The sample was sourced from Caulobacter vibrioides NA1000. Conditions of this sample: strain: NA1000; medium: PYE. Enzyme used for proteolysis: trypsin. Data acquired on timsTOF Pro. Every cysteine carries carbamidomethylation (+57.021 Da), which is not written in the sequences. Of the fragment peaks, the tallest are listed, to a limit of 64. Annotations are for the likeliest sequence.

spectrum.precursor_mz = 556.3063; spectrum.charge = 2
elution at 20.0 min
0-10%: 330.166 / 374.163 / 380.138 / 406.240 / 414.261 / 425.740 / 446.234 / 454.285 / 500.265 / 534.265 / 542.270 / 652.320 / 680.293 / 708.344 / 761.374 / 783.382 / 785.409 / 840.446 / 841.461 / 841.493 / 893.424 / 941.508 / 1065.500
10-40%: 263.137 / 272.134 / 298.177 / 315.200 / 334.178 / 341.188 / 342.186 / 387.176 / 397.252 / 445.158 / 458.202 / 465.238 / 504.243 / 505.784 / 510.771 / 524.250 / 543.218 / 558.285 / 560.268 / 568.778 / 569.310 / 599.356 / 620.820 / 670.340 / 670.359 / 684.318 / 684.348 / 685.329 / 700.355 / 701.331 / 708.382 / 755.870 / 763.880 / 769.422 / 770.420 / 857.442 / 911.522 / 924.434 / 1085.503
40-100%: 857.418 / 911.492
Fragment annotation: 341.188 -> y3, 454.285 -> y4, 569.310 -> y5, 670.359 -> y6, 769.422 -> y7, 840.446 -> y8, 911.492 -> y9, 505.784 -> y10++, 330.166 -> int. TDL
ID: TVAAVTDLHGK (99%)
Molecular formula: C48H82N14O16
Matched intensity: 23%
Source protein: TonB-dependent receptor (CCNA_00028, A0A0H3C5S7)
Precursor neutral mass: 1110.598 Da
Order not fixed by the main ion series: H9-K11